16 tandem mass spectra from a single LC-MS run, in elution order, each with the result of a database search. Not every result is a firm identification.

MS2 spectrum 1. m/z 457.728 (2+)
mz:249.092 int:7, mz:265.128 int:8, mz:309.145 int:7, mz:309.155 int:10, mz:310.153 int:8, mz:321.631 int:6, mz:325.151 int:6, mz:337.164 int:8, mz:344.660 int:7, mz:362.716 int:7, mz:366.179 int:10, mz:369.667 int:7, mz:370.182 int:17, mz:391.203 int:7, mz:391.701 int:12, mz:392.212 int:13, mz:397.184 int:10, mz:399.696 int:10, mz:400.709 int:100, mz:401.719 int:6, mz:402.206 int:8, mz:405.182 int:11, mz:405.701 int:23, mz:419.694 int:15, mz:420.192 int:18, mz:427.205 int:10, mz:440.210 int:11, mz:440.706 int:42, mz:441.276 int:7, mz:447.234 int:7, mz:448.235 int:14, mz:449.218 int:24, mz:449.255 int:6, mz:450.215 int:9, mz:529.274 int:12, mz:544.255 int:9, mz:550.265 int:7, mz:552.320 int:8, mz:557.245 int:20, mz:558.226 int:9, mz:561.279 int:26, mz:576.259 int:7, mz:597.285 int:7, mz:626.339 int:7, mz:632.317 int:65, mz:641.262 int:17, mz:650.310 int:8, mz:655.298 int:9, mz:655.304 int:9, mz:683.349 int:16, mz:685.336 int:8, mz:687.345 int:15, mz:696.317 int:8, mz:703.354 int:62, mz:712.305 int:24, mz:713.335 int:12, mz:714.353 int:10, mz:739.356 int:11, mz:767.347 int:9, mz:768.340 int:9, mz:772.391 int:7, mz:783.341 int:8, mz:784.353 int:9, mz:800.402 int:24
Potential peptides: {"NPAANYHK": "99%"}
Identified fragments:
y7++	400.709
y5	632.317
y6	703.354
y4	561.279
y7	800.402
parent-NH3++	449.218
internal AANY	420.192
b5-H2O	450.215
y4-NH3	544.255
b7	768.340
b3-H2O	265.128
y3	447.234

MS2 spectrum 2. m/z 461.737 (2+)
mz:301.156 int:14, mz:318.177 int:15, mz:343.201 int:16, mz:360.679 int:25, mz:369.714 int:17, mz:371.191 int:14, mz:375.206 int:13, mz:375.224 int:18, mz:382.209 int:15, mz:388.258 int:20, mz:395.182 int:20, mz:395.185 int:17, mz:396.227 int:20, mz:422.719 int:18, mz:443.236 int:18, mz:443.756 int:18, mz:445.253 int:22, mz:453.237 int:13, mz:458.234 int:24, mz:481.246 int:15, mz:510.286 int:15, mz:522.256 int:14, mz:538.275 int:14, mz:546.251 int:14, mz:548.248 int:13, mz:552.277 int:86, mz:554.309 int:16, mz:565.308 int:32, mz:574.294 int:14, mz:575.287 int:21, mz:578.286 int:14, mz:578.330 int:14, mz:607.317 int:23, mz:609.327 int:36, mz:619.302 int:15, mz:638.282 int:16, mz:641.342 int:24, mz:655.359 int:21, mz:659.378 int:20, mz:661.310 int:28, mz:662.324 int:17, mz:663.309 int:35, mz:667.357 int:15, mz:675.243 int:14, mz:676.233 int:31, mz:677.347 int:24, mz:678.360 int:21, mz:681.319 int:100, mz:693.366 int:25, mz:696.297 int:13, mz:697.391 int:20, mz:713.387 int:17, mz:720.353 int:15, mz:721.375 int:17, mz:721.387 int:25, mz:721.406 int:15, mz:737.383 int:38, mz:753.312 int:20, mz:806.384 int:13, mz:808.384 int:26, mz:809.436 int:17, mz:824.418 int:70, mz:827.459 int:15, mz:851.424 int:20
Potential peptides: {"AGLEAYNGK": "99%"}
Identified fragments:
y6	681.319
y5	552.277
y6-H2O	663.309
y8	851.424
y3	318.177
b4	371.191

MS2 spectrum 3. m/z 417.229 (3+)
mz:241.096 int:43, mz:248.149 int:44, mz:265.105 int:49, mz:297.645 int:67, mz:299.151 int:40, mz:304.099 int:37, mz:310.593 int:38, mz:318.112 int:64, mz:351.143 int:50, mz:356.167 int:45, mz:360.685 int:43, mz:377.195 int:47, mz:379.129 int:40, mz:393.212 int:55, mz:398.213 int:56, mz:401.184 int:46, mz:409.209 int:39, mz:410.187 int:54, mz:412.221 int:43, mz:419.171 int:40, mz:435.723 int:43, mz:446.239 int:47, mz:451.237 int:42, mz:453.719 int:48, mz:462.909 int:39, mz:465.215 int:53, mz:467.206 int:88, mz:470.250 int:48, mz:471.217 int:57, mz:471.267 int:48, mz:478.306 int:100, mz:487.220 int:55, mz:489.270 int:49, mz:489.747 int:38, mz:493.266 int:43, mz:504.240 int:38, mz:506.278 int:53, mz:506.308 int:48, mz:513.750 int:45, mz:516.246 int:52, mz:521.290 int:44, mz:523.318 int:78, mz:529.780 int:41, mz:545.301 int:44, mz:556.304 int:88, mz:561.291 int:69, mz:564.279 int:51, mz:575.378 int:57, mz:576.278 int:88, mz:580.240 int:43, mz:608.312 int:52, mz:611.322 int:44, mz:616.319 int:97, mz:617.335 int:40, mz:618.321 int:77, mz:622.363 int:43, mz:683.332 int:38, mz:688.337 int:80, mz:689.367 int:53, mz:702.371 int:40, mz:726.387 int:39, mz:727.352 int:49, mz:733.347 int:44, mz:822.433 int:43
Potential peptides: {"KTYIQFAHNK": "90%"}
Identified fragments:
y5	616.319
y9++	561.291
y3	398.213
b3	393.212
b4-NH3	489.270
y6-NH3	727.352
b5-NH3	617.335

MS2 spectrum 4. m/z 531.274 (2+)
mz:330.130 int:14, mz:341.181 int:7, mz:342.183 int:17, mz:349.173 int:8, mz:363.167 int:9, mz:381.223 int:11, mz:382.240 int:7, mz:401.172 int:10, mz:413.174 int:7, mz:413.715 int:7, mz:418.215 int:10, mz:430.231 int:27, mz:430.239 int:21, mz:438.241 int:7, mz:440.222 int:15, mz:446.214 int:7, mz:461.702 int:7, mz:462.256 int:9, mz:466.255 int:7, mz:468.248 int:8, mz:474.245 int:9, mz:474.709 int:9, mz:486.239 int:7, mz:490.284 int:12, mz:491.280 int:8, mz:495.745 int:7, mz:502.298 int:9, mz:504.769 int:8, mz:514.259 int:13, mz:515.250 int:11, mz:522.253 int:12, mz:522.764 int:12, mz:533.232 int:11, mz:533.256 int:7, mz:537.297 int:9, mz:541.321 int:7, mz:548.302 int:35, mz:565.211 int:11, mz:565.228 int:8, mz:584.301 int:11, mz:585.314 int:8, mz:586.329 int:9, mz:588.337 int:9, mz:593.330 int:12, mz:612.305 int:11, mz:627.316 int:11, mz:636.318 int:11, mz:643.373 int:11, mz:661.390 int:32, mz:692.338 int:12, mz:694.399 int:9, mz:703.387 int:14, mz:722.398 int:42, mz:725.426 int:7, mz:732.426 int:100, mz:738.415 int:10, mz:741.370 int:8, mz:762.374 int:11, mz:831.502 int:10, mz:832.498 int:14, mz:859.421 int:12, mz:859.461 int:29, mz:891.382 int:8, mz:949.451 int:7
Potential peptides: {"DDVAINSVTK": "90%"}
Identified fragments:
y7	732.426
y5	548.302
y6	661.390
b3	330.130
b5	514.259
parent-NH3++	522.764
y6-H2O	643.373
b4	401.172
y8	831.502

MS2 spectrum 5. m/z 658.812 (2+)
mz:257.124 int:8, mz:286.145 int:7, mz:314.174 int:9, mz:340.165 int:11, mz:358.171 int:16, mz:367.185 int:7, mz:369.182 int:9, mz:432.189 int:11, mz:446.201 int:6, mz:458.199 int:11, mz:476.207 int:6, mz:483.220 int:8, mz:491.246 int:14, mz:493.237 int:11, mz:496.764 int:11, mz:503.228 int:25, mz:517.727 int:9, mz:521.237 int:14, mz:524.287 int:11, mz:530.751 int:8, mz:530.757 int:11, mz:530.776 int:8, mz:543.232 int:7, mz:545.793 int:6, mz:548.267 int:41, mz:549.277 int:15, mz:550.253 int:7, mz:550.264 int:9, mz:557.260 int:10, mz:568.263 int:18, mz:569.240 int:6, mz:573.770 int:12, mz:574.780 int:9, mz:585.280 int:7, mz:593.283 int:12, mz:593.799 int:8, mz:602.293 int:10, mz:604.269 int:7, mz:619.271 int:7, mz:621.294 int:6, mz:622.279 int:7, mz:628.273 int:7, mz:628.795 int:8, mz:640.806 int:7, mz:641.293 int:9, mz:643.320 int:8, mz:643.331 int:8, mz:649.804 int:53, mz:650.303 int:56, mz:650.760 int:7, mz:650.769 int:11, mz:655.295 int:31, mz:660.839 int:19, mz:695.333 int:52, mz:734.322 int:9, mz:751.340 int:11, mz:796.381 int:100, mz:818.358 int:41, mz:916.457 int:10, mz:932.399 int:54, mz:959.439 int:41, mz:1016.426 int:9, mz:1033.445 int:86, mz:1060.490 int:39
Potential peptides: {"GGAATYTFGGTEGK": "90%"}
Identified fragments:
y8	796.381
parent-NH3++	650.303
parent-H2O++	649.804
y7	695.333
y6	548.267
y9	959.439
y10	1060.490
b6-H2O	503.228
b5	358.171
b6	521.237
y5	491.246
b5-H2O	340.165
b8-H2O	751.340
a6	493.237
y11-H2O++	557.260
b4	257.124
y10++	530.751
b7	622.279
b7-H2O	604.269
y13-H2O++	621.294
Probable second peptide in the scan: DGITNYSYEEK, 2+, precursor 659.80. Ions: y4 568.263, y5 655.295, y6 818.358, y7 932.399, y8 1033.445

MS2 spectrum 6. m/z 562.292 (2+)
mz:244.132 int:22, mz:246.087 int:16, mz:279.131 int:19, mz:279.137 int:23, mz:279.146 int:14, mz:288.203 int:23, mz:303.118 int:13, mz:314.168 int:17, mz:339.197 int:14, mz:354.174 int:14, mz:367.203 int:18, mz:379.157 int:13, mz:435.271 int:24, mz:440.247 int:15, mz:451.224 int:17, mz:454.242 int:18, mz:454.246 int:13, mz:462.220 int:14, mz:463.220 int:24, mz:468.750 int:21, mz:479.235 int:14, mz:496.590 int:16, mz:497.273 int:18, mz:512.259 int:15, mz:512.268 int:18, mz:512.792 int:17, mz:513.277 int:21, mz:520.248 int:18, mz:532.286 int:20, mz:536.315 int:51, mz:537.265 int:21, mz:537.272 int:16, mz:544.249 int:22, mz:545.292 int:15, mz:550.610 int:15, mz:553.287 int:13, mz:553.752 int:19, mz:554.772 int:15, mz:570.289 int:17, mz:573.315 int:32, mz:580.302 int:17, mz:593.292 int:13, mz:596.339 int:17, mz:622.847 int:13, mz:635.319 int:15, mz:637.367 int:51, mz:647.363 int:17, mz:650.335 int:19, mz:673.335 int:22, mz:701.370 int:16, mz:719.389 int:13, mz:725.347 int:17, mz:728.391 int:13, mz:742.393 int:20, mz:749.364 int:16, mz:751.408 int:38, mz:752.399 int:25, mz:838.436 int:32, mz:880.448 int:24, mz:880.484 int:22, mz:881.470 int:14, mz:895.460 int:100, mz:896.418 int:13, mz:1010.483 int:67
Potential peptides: {"IDGSNTTFLR": "99%"}
Identified fragments:
y8	895.460
y9	1010.483
y5	637.367
y4	536.315
y6	751.408
y7	838.436
y3	435.271
y2	288.203
y6-H2O++	367.203
parent-H2O++	553.287

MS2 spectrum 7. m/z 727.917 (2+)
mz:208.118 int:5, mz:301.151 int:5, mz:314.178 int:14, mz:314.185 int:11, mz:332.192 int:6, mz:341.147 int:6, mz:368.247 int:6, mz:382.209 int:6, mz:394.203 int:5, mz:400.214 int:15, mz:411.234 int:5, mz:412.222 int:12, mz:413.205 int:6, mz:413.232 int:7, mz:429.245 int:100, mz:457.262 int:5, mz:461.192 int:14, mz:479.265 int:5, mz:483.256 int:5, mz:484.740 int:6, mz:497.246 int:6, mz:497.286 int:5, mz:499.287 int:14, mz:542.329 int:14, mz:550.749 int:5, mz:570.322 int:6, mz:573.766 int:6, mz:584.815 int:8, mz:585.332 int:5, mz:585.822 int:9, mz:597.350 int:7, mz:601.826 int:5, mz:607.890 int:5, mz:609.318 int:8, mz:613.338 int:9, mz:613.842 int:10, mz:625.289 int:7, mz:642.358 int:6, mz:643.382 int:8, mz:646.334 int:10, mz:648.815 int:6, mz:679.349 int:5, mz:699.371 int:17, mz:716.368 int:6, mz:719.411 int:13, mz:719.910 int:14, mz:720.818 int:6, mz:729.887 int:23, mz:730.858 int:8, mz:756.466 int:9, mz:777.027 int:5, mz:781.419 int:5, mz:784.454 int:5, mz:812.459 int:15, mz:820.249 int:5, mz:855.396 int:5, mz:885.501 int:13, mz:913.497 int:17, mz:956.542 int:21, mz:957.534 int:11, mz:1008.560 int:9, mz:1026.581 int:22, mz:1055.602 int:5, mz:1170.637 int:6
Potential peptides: {"KVGDVAEITIPQGK": "99%"}
Identified fragments:
y4	429.245
b10	1026.581
y9	956.542
b7	699.371
b9	913.497
b8	812.459
b4	400.214
b5	499.287
y5	542.329
y8	885.501
y4-NH3	412.222
y11++	585.822
y7	756.466
b10-H2O	1008.560
y6	643.382
y3	332.192
b6	570.322
y11	1170.637
b4-H2O	382.209
internal EITI	457.262
a8	784.454
y10	1055.602
y4-H2O	411.234

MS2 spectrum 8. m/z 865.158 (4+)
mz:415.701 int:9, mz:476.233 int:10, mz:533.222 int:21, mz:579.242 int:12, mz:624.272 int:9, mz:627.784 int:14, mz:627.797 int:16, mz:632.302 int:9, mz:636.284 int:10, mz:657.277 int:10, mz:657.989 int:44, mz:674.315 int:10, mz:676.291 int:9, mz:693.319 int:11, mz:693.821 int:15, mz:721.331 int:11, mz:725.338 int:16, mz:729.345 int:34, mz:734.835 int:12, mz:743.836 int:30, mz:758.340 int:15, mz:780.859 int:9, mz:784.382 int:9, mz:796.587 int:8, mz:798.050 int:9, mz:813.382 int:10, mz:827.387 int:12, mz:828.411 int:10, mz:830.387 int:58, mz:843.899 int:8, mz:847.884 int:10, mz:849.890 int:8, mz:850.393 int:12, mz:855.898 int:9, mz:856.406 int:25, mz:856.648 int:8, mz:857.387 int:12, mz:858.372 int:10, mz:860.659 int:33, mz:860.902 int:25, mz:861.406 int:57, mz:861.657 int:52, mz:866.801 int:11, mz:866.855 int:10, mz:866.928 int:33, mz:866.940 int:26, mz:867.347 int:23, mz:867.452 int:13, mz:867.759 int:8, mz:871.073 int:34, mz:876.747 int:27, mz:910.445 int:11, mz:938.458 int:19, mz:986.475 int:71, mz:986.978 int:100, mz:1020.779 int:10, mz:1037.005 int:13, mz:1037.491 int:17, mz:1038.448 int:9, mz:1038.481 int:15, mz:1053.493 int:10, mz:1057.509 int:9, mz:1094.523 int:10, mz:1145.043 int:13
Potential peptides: {"KSDSDPVTPENTNTPYGESPVSQAEGAYFNKK": "60%", "something unlisted": "40%"}
Identified fragments:
y18++ isotope	986.978
y18++	986.475
b8	830.387
y18+++	657.989
b7	729.345
parent-H2O++++	860.659
b14++	743.836
y24+++	876.747
parent-NH3++++	860.902
y16++	856.406
b5	533.222
y8-H2O	938.458
b10-H2O	1038.481
b13++ isotope	693.821
b12-NH3++	627.784
y19++	1037.005
b14-H2O++	734.835
b13++	693.319
y25+++	910.445
b12++	636.284
b8++	415.701

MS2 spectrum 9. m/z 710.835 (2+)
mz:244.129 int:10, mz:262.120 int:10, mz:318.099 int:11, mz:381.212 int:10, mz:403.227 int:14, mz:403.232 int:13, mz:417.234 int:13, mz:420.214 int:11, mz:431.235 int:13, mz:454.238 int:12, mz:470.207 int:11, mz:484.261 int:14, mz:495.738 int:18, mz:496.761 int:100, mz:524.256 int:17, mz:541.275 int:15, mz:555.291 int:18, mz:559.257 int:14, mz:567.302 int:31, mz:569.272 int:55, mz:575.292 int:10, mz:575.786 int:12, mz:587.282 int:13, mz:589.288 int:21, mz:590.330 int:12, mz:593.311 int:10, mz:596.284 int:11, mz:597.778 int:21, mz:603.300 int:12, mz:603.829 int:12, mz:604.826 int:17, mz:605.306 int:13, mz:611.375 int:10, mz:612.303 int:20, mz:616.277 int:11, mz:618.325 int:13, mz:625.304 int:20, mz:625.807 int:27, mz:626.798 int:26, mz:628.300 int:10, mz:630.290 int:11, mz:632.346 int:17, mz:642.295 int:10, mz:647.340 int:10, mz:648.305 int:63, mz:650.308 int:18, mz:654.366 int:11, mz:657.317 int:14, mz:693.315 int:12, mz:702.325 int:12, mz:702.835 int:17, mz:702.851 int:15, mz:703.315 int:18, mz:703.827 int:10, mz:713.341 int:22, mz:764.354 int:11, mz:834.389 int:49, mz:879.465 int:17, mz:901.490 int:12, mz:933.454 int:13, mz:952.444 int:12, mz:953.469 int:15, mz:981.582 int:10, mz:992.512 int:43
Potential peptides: {"EPFNVWGSGSQGR": "90%"}
Identified fragments:
y7	648.305
b5-H2O	569.272
y8	834.389
y11++	597.778
y10++	524.256
b5	587.282
y9	933.454
parent-NH3++	702.325
b4-H2O	470.207
y7-H2O	630.290

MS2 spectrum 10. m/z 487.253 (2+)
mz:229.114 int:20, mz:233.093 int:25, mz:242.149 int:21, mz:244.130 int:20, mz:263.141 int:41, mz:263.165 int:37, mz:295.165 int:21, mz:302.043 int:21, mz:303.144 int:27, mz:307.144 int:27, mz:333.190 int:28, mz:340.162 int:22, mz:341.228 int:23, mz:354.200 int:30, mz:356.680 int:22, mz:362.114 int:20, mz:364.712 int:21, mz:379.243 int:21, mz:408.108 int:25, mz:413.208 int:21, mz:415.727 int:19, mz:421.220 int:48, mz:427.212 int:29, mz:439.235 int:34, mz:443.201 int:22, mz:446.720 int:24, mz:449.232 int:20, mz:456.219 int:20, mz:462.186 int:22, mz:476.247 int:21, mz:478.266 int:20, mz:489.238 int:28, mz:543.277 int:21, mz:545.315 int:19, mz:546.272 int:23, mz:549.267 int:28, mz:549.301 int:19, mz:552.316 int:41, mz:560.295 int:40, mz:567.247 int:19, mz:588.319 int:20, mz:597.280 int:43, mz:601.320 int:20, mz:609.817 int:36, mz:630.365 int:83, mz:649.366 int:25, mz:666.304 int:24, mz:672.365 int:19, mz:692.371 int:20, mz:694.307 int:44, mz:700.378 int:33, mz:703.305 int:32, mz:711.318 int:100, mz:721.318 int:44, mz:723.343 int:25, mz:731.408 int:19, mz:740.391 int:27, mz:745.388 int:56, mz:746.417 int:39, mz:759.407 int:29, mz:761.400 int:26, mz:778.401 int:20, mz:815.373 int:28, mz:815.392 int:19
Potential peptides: {"DLDPVTWK": "90%"}
Identified fragments:
y5	630.365
y6	745.388
y7-NH3++	421.220
y2	333.190
b2	229.114

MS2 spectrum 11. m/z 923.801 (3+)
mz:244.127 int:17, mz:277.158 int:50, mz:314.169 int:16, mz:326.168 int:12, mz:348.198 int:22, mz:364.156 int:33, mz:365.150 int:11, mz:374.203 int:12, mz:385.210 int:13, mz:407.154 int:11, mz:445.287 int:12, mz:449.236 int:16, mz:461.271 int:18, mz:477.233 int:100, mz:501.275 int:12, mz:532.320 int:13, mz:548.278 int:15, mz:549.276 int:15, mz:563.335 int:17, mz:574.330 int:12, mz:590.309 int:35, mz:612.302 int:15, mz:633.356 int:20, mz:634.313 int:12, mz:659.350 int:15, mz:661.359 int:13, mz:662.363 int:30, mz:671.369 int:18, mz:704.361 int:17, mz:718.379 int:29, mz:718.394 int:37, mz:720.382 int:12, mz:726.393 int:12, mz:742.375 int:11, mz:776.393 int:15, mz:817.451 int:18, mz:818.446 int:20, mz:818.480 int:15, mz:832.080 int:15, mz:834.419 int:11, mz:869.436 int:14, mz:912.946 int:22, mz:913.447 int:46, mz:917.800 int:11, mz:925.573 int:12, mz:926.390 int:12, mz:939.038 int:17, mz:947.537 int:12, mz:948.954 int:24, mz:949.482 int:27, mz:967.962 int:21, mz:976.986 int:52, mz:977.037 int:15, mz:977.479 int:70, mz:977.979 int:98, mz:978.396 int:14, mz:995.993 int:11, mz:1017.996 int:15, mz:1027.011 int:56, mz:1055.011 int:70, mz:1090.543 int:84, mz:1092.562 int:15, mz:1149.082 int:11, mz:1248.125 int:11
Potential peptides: {"IYAELAGVGASADAYHLTASHPEGLGAK": "99%"}
Identified fragments:
b4	477.233
y20++ 2nd isotope	977.979
y23++	1090.543
y20++ isotope	977.479
y22++	1055.011
y20++	976.986
b2	277.158
y18++ isotope	913.447
b5	590.309
b7	718.379
y10-NH3	949.482
y18++	912.946
b3	348.198
y20-H2O++	967.962
y7	671.369
b8	817.451
internal AEL	314.169
y15++	776.393
y13++	659.350
y21-NH3++	1017.996
y17++	869.436
b6	661.359
internal AELA	385.210
y6	574.330
parent-H2O+++	917.800
b25++	1248.125

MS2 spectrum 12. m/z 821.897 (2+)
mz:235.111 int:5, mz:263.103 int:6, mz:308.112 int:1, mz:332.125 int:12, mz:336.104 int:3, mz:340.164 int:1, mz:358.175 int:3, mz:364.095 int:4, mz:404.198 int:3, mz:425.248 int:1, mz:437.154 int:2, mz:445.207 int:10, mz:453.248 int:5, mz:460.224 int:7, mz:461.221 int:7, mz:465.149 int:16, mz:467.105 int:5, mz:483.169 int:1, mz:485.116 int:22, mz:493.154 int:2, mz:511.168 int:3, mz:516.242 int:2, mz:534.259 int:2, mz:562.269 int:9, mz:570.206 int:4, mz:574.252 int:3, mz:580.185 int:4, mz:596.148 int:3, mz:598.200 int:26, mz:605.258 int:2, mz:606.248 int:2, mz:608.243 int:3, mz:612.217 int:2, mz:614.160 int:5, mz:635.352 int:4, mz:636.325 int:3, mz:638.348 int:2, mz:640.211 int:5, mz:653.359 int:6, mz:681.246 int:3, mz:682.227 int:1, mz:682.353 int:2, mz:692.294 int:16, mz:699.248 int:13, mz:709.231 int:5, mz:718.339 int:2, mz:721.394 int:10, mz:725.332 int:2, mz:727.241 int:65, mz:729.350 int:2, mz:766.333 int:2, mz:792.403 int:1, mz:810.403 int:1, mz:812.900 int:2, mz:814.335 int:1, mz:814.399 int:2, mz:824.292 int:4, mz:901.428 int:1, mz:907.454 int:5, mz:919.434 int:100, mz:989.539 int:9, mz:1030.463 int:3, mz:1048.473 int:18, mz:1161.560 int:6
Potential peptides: {"SVGDTYLPYIQGDSK": "60%", "something unlisted": "40%"}
Identified fragments:
y8	907.454
parent-H2O++	812.900
y5-H2O	516.242
b7-H2O	718.339
b6-H2O	605.258
y5	534.259
y7	810.403
y7-H2O	792.403

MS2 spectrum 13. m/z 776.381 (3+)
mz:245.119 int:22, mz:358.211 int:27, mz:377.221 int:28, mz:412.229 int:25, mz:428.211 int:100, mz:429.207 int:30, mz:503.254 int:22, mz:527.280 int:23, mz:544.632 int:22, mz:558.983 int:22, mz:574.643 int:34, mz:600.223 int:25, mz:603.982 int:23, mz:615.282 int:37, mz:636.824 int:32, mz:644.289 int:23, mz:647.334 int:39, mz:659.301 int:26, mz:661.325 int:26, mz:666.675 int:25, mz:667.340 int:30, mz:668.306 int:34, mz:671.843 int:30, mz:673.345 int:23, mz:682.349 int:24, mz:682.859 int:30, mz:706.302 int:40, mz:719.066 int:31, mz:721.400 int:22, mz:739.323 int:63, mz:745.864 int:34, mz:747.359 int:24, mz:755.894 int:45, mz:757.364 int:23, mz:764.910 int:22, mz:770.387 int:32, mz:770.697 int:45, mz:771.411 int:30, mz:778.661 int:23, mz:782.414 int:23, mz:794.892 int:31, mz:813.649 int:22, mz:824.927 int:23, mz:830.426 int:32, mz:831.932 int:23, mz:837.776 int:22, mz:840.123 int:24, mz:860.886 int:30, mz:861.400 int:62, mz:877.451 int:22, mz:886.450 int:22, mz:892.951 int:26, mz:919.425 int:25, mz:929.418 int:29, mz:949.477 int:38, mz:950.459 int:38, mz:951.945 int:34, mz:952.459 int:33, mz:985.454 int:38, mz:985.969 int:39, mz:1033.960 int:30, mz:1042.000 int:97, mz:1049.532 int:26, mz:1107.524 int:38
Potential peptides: {"IMLLNNEEKGEAFVAENYDK": "90%"}
Identified fragments:
y18++	1042.000
y6	739.323
parent-NH3+++	770.697
y8	985.454
y19++	1107.524
parent-H2O+++	770.387
b15++	830.426
b14++	794.892
b12++	671.843
b3	358.211
b6-NH3	682.349

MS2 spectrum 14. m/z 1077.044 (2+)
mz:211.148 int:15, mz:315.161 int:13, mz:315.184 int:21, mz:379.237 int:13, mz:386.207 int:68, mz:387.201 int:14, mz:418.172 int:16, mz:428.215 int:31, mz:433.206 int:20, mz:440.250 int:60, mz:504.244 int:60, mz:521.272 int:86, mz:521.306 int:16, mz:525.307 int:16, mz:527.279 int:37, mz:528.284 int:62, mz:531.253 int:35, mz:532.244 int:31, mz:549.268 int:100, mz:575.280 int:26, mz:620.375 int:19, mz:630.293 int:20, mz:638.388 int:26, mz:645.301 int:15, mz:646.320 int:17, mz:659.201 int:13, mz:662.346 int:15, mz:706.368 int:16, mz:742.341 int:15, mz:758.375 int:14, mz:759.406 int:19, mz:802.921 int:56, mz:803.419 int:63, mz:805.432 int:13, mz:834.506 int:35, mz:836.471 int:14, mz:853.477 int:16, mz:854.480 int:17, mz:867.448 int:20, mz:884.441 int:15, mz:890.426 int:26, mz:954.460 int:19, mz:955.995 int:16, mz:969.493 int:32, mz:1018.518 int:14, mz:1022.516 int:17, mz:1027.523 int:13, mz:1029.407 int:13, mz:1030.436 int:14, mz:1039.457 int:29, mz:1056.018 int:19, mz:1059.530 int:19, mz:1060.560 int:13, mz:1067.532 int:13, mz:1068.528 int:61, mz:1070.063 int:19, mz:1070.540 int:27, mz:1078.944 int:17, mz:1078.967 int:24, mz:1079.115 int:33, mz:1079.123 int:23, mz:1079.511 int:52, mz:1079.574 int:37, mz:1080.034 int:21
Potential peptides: {"SLNAYPIYIEVNNGTDLTR": "90%"}
Identified fragments:
b5	549.268
a5	521.272
b4	386.207
y14++ isotope	803.419
parent-NH3++	1068.528
y14++	802.921
b5-H2O	531.253
b5-NH3	532.244
y8	890.426
b7	759.406
b6	646.320
y6	662.346
y15++	884.441
b9-NH3	1018.518
y7-H2O	758.375
b3	315.161

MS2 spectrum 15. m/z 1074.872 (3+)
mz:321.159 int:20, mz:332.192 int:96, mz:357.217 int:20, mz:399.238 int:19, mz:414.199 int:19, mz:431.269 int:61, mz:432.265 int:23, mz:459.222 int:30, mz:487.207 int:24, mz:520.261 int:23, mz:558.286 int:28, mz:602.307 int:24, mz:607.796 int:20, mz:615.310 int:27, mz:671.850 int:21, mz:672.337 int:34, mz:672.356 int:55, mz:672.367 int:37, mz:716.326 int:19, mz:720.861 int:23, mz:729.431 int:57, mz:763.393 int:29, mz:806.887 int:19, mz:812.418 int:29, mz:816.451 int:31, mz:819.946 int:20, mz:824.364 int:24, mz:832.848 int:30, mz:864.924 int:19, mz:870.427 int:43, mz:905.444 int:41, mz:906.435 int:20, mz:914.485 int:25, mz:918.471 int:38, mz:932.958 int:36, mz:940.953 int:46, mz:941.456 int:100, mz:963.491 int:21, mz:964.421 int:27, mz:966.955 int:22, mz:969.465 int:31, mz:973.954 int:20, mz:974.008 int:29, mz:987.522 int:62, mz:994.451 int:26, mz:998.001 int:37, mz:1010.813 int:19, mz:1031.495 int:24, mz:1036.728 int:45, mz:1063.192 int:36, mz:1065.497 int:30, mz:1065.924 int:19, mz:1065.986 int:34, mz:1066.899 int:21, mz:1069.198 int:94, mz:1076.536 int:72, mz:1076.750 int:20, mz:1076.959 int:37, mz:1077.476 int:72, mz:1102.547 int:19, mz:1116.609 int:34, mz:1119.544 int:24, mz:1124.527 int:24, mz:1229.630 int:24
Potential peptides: {"SLGVYNQGVESFIQTDAAINQGNSGGALVNAK": "90%"}
Identified fragments:
y3	332.192
parent-NH3+++	1069.198
y11	987.522
y4	431.269
y8	729.431
b9	918.471
y9	816.451
y12++	558.286
y13++	615.310
y13	1229.630
y14++	671.850
y19-NH3++	906.435
b4	357.217
internal QGVE	414.199

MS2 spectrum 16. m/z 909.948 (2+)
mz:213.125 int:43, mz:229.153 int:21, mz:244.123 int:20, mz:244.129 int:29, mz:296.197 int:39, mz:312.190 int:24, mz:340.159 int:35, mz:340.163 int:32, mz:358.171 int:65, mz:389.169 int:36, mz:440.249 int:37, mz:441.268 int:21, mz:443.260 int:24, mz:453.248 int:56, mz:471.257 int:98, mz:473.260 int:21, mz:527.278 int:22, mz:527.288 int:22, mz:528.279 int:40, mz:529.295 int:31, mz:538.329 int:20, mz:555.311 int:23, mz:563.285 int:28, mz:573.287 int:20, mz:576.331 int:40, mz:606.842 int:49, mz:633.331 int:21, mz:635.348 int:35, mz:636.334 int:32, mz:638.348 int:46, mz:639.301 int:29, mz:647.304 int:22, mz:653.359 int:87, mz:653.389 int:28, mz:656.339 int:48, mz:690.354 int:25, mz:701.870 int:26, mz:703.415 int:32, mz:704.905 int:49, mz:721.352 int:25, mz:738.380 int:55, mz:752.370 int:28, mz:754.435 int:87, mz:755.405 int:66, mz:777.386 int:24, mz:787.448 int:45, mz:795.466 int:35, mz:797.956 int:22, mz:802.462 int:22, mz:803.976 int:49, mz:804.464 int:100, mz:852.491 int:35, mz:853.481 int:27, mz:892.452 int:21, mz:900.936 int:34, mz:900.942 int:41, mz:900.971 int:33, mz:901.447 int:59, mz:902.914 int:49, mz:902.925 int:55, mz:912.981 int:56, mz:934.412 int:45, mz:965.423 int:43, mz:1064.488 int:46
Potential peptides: {"SGNVLGQVVEDASMDVAK": "85%", "something unlisted": "15%"}
Identified fragments:
b5	471.257
b8	755.405
b4	358.171
parent-H2O++ isotope	901.447
b5-H2O	453.248
b8-NH3	738.380
b7	656.339
y10	1064.488
y9	965.423
parent-H2O++	900.942
b6	528.279
b4-H2O	340.163
b7-NH3	639.301
y5	563.285
y7	721.352
a5	443.260

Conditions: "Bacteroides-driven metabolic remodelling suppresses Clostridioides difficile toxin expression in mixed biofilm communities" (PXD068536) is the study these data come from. The sample was prepared from Phocaeicola dorei CL02T00C15. The study asks how Bacteroides species change Clostridioides difficile toxin expression in mixed biofilms. Proteomics compares Phocaeicola (Bacteroides) dorei biofilms grown alone with biofilms co-cultured with C. difficile, three biological replicates each. The digestion used trypsin. MS/MS acquired on timsTOF Pro.